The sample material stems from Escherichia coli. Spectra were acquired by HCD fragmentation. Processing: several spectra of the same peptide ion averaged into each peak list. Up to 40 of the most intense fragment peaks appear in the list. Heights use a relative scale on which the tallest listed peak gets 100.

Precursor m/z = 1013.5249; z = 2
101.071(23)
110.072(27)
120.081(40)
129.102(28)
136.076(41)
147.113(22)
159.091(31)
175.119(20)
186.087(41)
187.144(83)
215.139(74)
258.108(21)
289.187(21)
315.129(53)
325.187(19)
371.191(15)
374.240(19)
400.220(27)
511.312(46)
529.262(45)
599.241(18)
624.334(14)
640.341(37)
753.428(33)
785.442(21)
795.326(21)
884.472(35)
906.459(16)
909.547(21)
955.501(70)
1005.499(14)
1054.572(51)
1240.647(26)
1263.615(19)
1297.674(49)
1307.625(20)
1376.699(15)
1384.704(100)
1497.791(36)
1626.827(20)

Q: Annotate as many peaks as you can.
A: 147.113 is y1, 374.240 is y3, 640.341 is y5, 753.428 is y6, 884.472 is y7, 955.501 is y8, 1054.572 is y9, 1240.647 is y10, 1297.674 is y11, 1384.704 is y12, 1497.791 is y13, 1626.827 is y14, 906.459 is y16^2+, 215.139 is b2, 400.220 is b4, 529.262 is b5, 129.102 is y1-H2O, 624.334 is b6-H2O, 187.144 is a2, 186.087 is internal GQ, 258.108 is internal QE, 315.129 is internal GQE, 371.191 is internal QEI, 101.071 is imm. Q, 110.072 is imm. H, 159.091 is imm. W

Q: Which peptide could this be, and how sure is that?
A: TLGQEISGWVAMLEHNLK
How sure: 99%